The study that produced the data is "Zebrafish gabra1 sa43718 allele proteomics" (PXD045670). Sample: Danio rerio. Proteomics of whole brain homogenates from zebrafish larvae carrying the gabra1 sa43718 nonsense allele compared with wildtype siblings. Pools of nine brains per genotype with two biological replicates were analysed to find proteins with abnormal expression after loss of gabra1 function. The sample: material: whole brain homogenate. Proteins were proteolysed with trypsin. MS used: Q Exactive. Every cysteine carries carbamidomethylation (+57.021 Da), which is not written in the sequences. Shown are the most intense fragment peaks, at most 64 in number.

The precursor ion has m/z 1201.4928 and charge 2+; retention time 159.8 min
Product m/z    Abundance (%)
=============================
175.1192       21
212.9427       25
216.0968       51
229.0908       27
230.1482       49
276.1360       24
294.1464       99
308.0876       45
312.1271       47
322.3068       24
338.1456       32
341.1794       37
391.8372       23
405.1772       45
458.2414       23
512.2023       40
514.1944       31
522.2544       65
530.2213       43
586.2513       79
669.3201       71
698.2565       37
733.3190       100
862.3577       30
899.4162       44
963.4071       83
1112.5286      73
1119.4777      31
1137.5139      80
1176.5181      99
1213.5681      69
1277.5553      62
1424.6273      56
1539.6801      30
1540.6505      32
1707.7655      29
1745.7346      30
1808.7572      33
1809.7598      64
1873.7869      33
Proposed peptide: GGNTAEGM(+15.99)EDFTGGVTEFYEM(+15.99)K
Confidence: 99%
PTMs: oxidation on M8 and oxidation on M21; Formula: C101H148N24O40S2; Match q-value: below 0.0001; Precursor neutral mass: 2400.971 Da; Residues the ladder does not order: G1-N3, T4-E6, G7-E9, G14-V15, Y19-E20, M21-K22
Assigned peaks: 216.0968: internal-NT | 229.0908: b(3) | 230.1482: y(2)-CH4SO | 276.1360: y(2)-H2O | 294.1464: y(2) | 312.1271: b(4)-H2O | 405.1772: y(3)-H2O | 512.2023: b(6)-H2O | 522.2544: y(4)-CH4SO | 530.2213: b(6) | 586.2513: y(4) | 669.3201: y(5)-CH4SO | 733.3190: y(5) | 862.3577: y(6) | 963.4071: y(7) | 1119.4777: y(9) | 1176.5181: y(10) | 1213.5681: y(11)-CH4SO | 1277.5553: y(11) | 1424.6273: y(12) | 1539.6801: y(13) | 1808.7572: y(16)-CH4SO | 1809.7598: y(16)-CH4SO isotope